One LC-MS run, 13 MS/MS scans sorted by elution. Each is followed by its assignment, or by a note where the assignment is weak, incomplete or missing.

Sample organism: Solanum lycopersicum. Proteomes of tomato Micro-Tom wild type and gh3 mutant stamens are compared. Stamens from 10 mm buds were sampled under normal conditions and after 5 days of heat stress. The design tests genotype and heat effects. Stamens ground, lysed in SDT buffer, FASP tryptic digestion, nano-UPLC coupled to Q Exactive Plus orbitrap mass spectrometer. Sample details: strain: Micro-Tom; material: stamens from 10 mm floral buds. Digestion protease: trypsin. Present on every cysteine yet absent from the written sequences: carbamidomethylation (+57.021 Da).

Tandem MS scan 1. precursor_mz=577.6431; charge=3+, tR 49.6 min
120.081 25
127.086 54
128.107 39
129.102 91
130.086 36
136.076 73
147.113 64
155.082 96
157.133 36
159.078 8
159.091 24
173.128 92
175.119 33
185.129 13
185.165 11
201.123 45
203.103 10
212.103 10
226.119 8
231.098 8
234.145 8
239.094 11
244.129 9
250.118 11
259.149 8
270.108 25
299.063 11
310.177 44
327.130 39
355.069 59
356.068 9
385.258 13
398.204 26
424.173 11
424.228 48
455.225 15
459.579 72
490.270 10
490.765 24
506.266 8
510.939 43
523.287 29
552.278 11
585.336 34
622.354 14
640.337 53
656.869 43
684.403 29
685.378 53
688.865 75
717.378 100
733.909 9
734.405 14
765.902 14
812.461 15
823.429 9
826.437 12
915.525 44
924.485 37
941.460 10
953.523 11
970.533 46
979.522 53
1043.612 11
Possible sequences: {"VTPGPGDKPM[Oxidation]IVVNYK": "99%"}
Protein: Uncharacterized protein (LOC101254866, A0A3Q7IZ03)
Location: 97-112
Taxon: Solanum lycopersicum
Fragment annotation: 129.10 y1-H2O; 130.09 y1-NH3; 136.08 immonium Y; 147.11 y1; 173.13 a2; 201.12 b2; 212.10 internal GPG; 270.11 internal PGD; 310.18 y2; 327.13 internal GPGD; 398.20 internal PGDK; 490.27 y8++; 506.27 y4-NH3; 510.94 y14+++; 523.29 y4; 552.28 internal PGPGDK; 622.35 y5; 640.34 y11++; 656.87 y12-CH4SO++; 685.38 y13-CH4SO++; 688.87 y12++; 717.38 y13++; 765.90 y14++; 915.53 y8-CH4SO; 979.52 y8

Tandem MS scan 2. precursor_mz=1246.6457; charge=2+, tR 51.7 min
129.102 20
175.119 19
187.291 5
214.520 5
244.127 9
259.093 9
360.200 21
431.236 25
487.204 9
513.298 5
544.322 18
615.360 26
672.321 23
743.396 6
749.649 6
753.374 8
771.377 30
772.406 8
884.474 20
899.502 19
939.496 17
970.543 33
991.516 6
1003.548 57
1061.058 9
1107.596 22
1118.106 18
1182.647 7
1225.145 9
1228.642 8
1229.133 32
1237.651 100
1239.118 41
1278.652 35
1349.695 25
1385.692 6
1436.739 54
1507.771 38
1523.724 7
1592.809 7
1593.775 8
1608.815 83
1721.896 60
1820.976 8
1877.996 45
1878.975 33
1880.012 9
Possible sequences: {"EELDKGVITASAGNHAQGVALAGQR": "99%"}
Protein: Threonine dehydratase 2 biosynthetic, chloroplastic (TD2, P25306)
Location: 157-181
Taxon: Solanum lycopersicum
Fragment annotation: 175.12 y1; 244.13 internal DK; 259.09 b2; 360.20 y3; 431.24 y4; 487.20 b4; 544.32 y5; 615.36 y6; 672.32 b6; 743.40 a7; 753.37 b7-H2O; 771.38 b7; 884.47 b8; 899.50 y9; 939.50 y20++; 970.54 y10; 1003.55 y21++; 1061.06 y22++; 1107.60 y11; 1237.65 p-H2O++; 1278.65 y13; 1349.70 y14; 1385.69 b14; 1436.74 y15; 1507.77 y16; 1593.78 b16; 1608.82 y17; 1721.90 y18; 1820.98 y19; 1878.00 y20

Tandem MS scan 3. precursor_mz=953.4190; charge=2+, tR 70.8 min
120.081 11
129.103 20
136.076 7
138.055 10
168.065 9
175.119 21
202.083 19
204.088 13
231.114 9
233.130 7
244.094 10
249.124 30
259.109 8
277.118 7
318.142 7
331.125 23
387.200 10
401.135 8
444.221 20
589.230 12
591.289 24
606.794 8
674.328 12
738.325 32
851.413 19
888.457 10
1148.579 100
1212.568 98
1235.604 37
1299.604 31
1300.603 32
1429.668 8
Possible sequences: {"EFSNESPYTIM[Oxidation]FGPDR": "99%"}
Protein: Calnexin homolog (LOC101247033, A0A3Q7H039)
Location: 143-158
Taxon: Solanum lycopersicum
Fragment annotation: 120.08 immonium F; 136.08 immonium Y; 175.12 y1; 202.08 internal SN; 244.09 internal NE; 249.12 a2; 259.11 b2-H2O; 277.12 b2; 331.13 internal SNE; 387.20 y3; 444.22 y4; 589.23 b5-H2O; 591.29 y5; 606.79 y10++; 674.33 y6-CH4SO; 738.33 y6; 851.41 y7; 888.46 y8-CH4SO; 1148.58 y10-CH4SO; 1212.57 y10; 1235.60 y11-CH4SO; 1299.60 y11; 1300.60 y11 iso1

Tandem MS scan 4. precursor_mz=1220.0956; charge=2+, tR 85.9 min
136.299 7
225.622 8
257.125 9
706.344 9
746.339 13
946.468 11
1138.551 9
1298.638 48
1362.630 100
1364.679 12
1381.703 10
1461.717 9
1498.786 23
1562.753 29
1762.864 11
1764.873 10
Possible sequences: {"GSQQYISLTVPELTQQM[Oxidation]WDAK": "60%", "other": "40%"}
Fragment annotation: 257.13 internal QQ; 746.34 b7-H2O; 1298.64 y11-CH4SO; 1362.63 y11; 1461.72 y12; 1562.75 y13; 1762.86 y15

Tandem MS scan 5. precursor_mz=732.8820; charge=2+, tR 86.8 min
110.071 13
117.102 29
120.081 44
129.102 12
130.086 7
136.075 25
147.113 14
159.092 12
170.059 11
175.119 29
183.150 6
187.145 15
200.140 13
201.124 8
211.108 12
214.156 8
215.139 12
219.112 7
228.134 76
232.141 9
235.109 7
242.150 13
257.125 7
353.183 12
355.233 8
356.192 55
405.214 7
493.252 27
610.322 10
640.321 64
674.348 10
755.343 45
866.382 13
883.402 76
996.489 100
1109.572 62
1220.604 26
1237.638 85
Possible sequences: {"VQQLLQDFFNGR": "99%"}
Fragment annotation: 120.08 immonium F; 175.12 y1; 200.14 a2; 211.11 b2-NH3; 214.16 internal QL-CO; 228.13 b2; 232.14 y2; 242.15 internal QL; 257.13 internal QQ; 355.23 internal QLL; 356.19 b3; 493.25 y4; 640.32 y5; 674.35 y11-H2O++; 755.34 y6; 866.38 y7-NH3; 883.40 y7; 996.49 y8; 1109.57 y9; 1220.60 y10-NH3; 1237.64 y10

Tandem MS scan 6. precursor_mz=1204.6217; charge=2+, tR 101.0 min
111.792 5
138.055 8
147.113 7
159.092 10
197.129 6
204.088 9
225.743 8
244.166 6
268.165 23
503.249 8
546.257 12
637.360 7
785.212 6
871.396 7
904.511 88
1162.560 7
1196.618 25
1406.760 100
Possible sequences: {"ITAWNSDTLPIYEPGLYDIVK": "90%"}
Protein: UDP-glucose 6-dehydrogenase (LOC101246311, A0A3Q7F0P2)
Location: 39-59
Taxon: Solanum lycopersicum
Fragment annotation: 147.11 y1; 159.09 immonium W; 197.13 b2-H2O; 268.17 b3-H2O; 503.25 internal PIYE; 546.26 internal PGLYD; 637.36 y5; 871.40 b8-H2O; 904.51 y8; 1196.62 y10; 1406.76 y12

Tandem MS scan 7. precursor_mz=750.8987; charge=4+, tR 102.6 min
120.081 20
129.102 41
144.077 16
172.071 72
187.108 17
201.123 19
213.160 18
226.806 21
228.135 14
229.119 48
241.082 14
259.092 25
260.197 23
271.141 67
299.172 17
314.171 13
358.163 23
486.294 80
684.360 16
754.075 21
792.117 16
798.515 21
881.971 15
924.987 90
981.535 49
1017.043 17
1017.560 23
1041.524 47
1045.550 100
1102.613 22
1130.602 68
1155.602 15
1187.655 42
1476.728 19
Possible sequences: {"NGVEEVLGLGALSDYEKEGLEALKPELK": "90%"}
Protein: malate dehydrogenase (A0A3Q7J519)
Location: 722-749
Taxon: Solanum lycopersicum
Fragment annotation: 129.10 y1-H2O; 144.08 a2; 172.07 b2; 201.12 internal LS; 213.16 internal VL; 228.14 internal GLG; 229.12 internal VE; 241.08 internal EE-H2O; 259.09 internal EE; 260.20 y2; 271.14 b3; 299.17 internal GLGA; 314.17 internal LEA; 358.16 internal VEE; 486.29 y4; 754.08 y21+++; 798.52 y7; 924.99 y16++; 981.54 y17++; 1017.04 y18++; 1045.55 y19++; 1130.60 y21++

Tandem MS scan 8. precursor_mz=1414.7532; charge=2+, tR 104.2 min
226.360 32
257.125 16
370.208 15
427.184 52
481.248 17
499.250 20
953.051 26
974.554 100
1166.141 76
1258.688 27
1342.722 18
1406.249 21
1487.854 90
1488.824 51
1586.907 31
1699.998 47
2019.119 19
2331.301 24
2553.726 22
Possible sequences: {"ELAGQPDVDGFLVGGASLKPEFIDIIK": "60%", "other": "40%"}
Fragment annotation: 257.13 internal AGQ; 370.21 internal LAGQ; 427.18 internal PDVD; 499.25 b5; 974.55 y8; 1406.25 p-NH3++; 1487.85 y14; 1586.91 y15; 1700.00 y16; 2019.12 y19

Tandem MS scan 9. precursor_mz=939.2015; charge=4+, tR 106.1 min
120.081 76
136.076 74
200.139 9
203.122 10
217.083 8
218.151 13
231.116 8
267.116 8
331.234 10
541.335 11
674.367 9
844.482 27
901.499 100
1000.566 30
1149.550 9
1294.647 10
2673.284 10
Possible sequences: {"ESINSFQGVLDGKYDDLSEQSFYMVGGIDEVIAK": "60%", "other": "40%"}
Fragment annotation: 120.08 immonium F; 136.08 immonium Y; 200.14 y2-H2O; 203.12 internal MV-CO; 217.08 b2; 218.15 y2; 231.12 internal MV; 331.23 y3; 541.34 y5-H2O; 674.37 y6; 844.48 y8; 901.50 y9; 1000.57 y10; 1294.65 y12

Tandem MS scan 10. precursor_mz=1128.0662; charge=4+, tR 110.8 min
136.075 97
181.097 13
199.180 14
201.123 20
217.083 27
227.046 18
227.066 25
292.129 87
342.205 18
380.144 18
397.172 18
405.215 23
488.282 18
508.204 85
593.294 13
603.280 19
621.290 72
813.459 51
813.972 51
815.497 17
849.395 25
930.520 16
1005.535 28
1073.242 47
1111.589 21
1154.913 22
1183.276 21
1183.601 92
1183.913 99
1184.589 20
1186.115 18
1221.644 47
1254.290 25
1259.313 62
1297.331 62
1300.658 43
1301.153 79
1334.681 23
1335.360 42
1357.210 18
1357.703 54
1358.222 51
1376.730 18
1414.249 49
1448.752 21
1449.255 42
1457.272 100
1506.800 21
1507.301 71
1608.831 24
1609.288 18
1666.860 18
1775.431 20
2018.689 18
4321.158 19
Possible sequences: {"TDYQLIDISEDGFVSLLTENGNTKDDLRLPTDDTLLNQVK": "90%"}
Protein: Eukaryotic translation initiation factor 5A-4 (Q9AXQ3)
Location: 89-128
Taxon: Solanum lycopersicum
Fragment annotation: 136.08 immonium Y; 217.08 b2; 380.14 b3; 405.22 internal YQL; 488.28 y4; 508.20 b4; 593.29 a5; 603.28 b5-H2O; 621.29 b5; 813.46 y14++; 815.50 y7; 849.40 b7; 930.52 y8; 1183.28 y32+++; 1259.31 y34+++; 1300.66 y23++; 1301.15 y23++ iso1; 1334.68 y36+++; 1357.21 y24++; 1357.70 y24++ iso1; 1448.75 y26-NH3++; 1449.26 y26-NH3++ iso1; 1457.27 y26++; 1506.80 y27++; 1507.30 y27++ iso1; 1608.83 y29++

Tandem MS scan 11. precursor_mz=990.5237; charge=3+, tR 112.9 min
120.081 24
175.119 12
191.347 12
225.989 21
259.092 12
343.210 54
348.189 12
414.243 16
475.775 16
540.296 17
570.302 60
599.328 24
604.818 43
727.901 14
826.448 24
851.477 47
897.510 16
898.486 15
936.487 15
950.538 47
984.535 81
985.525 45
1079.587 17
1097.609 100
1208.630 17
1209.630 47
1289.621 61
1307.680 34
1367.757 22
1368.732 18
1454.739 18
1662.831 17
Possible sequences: {"RANIDPALVEEVFFGNVLSANLGQAPAR with an M+1 precursor": "90%"}
Fragment annotation: 120.08 immonium F; 175.12 y1; 259.09 internal EE; 343.21 y3; 414.24 y4; 475.78 b9++; 540.30 b10++; 570.30 b5; 599.33 y6; 604.82 b11++; 826.45 y8; 851.48 b8; 936.49 b17++; 950.54 b9; 1079.59 b10; 1097.61 y11; 1208.63 b11; 1209.63 b11 iso1

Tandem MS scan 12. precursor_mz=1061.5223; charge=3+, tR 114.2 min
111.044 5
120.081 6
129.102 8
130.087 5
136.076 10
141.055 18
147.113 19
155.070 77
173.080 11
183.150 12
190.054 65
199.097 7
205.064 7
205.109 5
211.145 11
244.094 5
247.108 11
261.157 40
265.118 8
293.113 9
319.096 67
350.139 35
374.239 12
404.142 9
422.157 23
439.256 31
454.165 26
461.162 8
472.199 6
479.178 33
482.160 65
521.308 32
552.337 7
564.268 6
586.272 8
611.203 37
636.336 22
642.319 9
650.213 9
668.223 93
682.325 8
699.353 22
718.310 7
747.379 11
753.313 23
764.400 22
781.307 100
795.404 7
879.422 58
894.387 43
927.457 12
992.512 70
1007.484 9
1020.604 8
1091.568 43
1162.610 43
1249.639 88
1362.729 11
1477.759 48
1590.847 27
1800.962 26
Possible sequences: {"[Acetyl]-M[Oxidation]EYEGILLGM[Oxidation]GNPLLDISAVIDQDFLNK": "99%"}
Protein: Adenosine kinase (A0A3Q7IN91)
Location: 1-28
Taxon: Solanum lycopersicum
Fragment annotation: 120.08 immonium F; 129.10 y1-H2O; 130.09 y1-NH3; 136.08 immonium Y; 147.11 y1; 183.15 internal PL-CO; 190.05 b1; 205.06 internal GM[Oxidation]; 211.15 internal PL; 244.09 internal DQ; 261.16 y2; 265.12 internal EY-CO; 293.11 internal EY; 319.10 b2; 374.24 y3; 422.16 internal EYE; 439.26 internal PLLD; 454.17 a3; 479.18 internal EYEG; 482.16 b3; 521.31 y4; 552.34 internal PLLDI; 611.20 b4; 636.34 y5; 650.21 b5-H2O; 668.22 b5; 753.31 a6; 764.40 y6; 781.31 b6; 879.42 y7; 894.39 b7; 992.51 y8; 1007.48 b8; 1091.57 y9; 1162.61 y10; 1249.64 y11; 1362.73 y12; 1477.76 y13; 1590.85 y14; 1800.96 y16

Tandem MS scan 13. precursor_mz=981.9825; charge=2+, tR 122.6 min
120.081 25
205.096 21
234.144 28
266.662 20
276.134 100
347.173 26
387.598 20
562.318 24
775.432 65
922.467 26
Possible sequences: {"GFAAFATDFLM[Oxidation]GGVSAAVSK": "90%"}
Fragment annotation: 120.08 immonium F; 205.10 b2; 234.14 y2; 276.13 b3; 347.17 b4; 562.32 y6; 775.43 y9; 922.47 y10